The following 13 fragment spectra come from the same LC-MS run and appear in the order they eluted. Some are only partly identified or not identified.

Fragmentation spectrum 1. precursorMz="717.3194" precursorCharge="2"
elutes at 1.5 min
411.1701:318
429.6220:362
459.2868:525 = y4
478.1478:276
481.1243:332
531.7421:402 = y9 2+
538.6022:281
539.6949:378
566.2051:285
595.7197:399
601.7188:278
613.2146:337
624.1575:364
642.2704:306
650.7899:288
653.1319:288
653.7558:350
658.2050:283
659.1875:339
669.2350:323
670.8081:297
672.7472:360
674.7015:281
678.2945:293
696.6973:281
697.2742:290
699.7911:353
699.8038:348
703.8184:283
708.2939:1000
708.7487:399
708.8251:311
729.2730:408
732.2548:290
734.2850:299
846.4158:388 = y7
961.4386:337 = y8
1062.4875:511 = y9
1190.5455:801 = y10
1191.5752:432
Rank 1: DQQTDEEEPSKK (90%)
Explained intensity: 20%

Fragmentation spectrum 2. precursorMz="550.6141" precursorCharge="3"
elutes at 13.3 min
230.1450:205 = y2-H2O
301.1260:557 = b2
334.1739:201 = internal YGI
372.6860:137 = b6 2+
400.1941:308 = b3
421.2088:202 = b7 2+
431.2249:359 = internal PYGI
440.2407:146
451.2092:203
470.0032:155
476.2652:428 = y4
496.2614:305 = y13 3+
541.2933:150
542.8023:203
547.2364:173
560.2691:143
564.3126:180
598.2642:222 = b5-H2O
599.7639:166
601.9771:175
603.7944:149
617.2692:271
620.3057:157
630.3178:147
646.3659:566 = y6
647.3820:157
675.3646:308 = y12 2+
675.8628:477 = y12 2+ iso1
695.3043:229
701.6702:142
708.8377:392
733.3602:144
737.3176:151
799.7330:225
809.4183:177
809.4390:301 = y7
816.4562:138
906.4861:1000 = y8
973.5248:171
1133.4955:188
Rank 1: YHVSEKPYGIVETK (90%)
Explained intensity: 55%

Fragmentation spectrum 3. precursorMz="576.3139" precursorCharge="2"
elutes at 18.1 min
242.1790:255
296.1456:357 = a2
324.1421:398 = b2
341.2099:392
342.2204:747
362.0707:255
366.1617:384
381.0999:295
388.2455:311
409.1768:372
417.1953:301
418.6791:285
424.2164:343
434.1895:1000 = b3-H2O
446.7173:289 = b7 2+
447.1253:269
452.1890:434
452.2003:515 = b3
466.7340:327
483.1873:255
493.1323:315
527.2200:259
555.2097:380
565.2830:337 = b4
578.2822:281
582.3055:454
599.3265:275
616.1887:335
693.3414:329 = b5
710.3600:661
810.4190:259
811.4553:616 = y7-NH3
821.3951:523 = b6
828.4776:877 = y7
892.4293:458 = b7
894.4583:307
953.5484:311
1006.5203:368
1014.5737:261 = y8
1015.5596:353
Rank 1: HWQIQQALK (99%)
Explained intensity: 38%

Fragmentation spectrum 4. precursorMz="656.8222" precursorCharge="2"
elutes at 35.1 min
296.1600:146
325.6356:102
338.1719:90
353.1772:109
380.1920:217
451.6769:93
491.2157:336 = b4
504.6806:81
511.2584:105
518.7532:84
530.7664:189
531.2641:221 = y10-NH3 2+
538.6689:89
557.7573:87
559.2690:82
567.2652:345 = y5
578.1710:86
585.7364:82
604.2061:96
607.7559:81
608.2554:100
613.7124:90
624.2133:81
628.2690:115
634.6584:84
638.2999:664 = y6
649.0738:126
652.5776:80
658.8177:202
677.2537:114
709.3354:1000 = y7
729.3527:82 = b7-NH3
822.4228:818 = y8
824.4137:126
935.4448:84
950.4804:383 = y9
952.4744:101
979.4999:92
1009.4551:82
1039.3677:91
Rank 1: FSQQLAAGGMFR (90%)
Explained intensity: 53%

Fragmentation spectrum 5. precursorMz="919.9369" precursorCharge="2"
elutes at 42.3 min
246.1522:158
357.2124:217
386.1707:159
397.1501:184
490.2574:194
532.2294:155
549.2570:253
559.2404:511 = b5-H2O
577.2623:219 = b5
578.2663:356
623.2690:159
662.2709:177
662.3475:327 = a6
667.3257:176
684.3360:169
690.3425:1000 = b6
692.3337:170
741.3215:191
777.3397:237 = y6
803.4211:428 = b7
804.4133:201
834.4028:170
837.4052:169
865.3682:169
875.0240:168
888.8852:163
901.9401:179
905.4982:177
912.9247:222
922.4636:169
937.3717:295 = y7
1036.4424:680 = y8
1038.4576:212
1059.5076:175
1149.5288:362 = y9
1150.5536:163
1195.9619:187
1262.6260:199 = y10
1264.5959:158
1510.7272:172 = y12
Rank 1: AEQTFIIVC[+57.0215]DNC[+57.0215]QIK (90%)
Explained intensity: 45%

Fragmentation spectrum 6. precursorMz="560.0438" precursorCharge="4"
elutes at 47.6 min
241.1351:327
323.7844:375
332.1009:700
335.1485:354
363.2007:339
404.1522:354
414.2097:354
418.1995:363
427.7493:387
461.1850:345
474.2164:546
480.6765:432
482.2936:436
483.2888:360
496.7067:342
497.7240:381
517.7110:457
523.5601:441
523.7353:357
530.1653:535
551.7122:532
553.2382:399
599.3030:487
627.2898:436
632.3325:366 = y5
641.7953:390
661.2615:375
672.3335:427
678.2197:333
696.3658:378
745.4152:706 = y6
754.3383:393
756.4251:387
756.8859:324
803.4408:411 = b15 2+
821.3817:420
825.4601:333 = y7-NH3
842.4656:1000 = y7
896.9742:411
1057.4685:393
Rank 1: VLSEDAIHTATEKPLGELWK (60%)

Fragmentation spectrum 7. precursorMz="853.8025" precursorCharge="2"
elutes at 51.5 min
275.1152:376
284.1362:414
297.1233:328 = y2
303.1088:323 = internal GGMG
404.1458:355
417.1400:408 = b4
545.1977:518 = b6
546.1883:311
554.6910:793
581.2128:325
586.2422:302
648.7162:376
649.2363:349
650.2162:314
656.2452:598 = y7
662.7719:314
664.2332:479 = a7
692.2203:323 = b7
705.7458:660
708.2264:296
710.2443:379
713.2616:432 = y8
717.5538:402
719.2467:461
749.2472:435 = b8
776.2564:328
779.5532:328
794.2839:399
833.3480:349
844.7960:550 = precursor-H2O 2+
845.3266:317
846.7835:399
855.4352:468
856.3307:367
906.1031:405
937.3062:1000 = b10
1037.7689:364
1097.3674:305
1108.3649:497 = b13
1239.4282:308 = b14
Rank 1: DPGM[+15.9949]GAM[+15.9949]GGMGGGMGGGMF (95%)
Explained intensity: 37%

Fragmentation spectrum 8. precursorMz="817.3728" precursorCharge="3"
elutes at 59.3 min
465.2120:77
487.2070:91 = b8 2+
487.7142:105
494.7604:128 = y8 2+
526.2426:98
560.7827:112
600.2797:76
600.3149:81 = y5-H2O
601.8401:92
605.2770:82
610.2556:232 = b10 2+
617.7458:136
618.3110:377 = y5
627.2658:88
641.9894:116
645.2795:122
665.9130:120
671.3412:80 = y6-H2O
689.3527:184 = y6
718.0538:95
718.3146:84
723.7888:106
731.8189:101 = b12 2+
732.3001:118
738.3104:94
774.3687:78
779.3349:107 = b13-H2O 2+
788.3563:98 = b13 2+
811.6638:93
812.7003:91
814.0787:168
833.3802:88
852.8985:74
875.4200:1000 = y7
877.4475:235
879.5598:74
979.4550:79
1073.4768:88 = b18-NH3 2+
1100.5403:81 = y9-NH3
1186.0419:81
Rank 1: ELHSEFTEVM[+15.9949]NEIWASDQIR (90%)
Explained intensity: 49%

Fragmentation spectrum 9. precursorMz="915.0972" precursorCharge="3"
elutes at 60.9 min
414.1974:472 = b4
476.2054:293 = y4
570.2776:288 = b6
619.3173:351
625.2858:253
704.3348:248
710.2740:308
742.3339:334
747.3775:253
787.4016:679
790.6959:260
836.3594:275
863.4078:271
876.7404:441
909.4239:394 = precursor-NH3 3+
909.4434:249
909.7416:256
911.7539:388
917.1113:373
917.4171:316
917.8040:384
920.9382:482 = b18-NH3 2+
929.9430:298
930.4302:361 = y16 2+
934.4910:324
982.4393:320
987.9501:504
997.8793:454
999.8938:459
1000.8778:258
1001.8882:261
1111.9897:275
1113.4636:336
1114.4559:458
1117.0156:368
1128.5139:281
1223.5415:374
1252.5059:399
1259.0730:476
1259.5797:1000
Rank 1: VQADVGSIGGTMSHEFQLPVDVGEDR (60%)

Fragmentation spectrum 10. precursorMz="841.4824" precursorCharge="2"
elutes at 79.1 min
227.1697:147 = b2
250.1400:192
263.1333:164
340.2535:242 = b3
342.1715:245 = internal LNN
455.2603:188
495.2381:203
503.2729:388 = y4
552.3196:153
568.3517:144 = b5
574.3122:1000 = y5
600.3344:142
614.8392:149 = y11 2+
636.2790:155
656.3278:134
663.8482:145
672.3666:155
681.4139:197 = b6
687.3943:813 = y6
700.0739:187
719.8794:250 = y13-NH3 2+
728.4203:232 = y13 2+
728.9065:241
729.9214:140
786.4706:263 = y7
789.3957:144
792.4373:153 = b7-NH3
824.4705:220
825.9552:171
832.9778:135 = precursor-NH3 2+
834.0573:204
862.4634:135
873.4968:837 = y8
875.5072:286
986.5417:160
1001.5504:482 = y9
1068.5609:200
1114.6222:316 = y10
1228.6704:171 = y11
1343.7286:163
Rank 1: LILNNLQSVLADLQK (99%)
Explained intensity: 61%

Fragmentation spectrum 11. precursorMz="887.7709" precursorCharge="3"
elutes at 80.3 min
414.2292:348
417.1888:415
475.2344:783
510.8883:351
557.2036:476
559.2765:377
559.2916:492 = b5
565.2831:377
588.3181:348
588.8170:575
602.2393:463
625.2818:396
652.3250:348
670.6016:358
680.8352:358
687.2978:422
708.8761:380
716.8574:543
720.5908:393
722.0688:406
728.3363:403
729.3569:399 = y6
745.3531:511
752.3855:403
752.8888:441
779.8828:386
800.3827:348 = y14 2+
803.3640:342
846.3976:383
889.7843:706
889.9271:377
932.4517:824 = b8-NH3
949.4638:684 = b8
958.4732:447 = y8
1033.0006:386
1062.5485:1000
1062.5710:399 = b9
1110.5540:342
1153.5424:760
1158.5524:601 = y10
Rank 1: QPVSFYQVLLQEAAETQENELPK (60%)

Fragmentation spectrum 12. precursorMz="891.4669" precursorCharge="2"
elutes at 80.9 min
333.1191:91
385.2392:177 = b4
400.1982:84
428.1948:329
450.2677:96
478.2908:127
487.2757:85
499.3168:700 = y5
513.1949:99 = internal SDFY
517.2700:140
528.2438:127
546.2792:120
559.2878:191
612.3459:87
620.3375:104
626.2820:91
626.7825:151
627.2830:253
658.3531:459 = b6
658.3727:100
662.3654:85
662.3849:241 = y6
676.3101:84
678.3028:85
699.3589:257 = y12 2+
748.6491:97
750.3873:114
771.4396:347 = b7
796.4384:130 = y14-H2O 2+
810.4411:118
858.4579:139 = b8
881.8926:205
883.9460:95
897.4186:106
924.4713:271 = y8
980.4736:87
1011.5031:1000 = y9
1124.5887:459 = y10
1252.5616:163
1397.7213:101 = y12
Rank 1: ATLVC[+57.0215]LISDFYPGVVK (90%)
Explained intensity: 56%

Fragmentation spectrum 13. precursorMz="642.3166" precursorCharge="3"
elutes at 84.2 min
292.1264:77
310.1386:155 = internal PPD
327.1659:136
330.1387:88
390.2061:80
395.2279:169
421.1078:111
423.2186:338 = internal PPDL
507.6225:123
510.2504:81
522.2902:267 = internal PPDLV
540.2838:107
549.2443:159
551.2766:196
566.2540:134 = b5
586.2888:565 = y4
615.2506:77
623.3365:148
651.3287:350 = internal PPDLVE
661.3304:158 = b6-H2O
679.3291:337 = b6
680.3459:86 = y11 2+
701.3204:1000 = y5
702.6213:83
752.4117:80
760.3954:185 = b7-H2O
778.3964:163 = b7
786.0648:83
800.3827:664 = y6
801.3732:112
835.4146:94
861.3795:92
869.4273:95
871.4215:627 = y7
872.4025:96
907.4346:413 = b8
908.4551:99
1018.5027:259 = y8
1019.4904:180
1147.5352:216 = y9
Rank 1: QQPPDLVEFAVDYFTR (99%)
Explained intensity: 70%

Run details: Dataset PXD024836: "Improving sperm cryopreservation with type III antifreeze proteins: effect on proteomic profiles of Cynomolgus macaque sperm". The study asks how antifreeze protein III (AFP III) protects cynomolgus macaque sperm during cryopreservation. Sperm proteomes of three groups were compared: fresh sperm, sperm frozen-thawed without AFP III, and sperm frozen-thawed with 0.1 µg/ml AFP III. Digestion of the proteins employed trypsin. Instrument of acquisition: timsTOF Pro.